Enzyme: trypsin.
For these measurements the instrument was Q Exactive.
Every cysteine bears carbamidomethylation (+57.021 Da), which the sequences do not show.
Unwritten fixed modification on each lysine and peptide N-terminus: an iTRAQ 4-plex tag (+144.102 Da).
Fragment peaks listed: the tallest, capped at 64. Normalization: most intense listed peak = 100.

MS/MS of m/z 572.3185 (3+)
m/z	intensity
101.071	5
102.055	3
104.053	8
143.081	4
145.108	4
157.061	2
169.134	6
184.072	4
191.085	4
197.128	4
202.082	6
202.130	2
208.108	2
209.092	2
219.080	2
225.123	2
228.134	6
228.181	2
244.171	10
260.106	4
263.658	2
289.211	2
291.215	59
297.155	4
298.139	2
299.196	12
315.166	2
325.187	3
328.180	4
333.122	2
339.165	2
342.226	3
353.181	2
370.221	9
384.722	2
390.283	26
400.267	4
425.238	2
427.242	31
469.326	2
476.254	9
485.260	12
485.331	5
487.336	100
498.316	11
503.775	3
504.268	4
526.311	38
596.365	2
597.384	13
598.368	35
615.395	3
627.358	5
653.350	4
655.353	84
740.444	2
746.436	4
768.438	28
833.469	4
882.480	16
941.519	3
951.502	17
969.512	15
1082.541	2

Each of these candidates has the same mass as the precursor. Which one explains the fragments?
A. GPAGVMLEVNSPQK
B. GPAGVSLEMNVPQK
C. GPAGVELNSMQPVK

C - GPAGVELNSMQPVK. Counting the matched b and y ions gives 5 for A, 6 for B and 15 for C.

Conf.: 0.99
Assignments: 291.215 -> y1, 390.283 -> y2, 487.336 -> y3, 244.171 -> y3++, 615.395 -> y4, 746.436 -> y5, 833.469 -> y6, 202.130 -> b1, 370.221 -> b3, 427.242 -> b4, 526.311 -> b5, 655.353 -> b6, 768.438 -> b7, 882.480 -> b8, 969.512 -> b9, 469.326 -> y3-H2O, 597.384 -> y4-H2O, 598.368 -> y4-NH3, 951.502 -> b9-H2O, 1082.541 -> b10-H2O, 342.226 -> a3, 498.316 -> a5, 627.358 -> a6, 740.444 -> a7, 941.519 -> a9, 169.134 -> internal-PV-CO, 184.072 -> internal-NS-H2O, 191.085 -> internal-SM-CO, 197.128 -> internal-PV, 202.082 -> internal-NS, 219.080 -> internal-SM, 228.134 -> internal-LN, 260.106 -> internal-MQ, 297.155 -> internal-LNS-H2O, 315.166 -> internal-LNS, 325.187 -> internal-QPV, 333.122 -> internal-NSM, 101.071 -> immonium Q, 102.055 -> immonium E, 104.053 -> immonium M, 145.108 -> tag ion